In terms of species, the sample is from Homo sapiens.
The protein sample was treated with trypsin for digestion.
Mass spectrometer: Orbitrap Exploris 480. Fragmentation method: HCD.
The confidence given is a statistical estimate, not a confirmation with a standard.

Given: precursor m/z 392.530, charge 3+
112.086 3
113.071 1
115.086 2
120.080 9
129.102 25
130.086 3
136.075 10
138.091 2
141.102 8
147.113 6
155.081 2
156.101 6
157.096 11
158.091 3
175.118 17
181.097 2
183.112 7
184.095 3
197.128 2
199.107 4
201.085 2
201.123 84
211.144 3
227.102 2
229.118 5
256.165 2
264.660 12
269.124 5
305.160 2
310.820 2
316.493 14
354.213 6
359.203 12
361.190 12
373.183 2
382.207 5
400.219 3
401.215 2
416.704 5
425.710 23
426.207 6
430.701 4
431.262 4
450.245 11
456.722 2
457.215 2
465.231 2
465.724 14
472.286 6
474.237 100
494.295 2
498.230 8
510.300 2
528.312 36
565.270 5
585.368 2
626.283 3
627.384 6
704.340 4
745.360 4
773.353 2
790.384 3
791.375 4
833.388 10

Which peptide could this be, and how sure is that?
DLPERDQFR (high)

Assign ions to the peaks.
  112.086 imm(R-NH3)
  120.080 imm(F)
  158.091 y1-NH3+
  175.118 y1+
  199.107 internal PE-CO
  201.123 a2+
  211.144 internal LP
  227.102 internal PE
  229.118 b2+
  305.160 y2-NH3+
  316.493 y7+++
  361.190 y5++
  416.704 y6-H2O++
  425.710 y6++
  450.245 y3+
  465.231 y7-H2O++
  465.724 y7-NH3++
  474.237 y7++
  498.230 internal PERD
  565.270 y4+
  626.283 internal PERDQ
  704.340 y5-NH3+
  773.353 internal PERDQF
  833.388 y6-NH3+
Further peaks fit a co-eluting peptide: GVVPGGGLK/2 at m/z 392.24, with y1+ 147.113, b2+ 157.096, b3+ 256.165, y5+ 431.262, y6+ 528.312, y7+ 627.384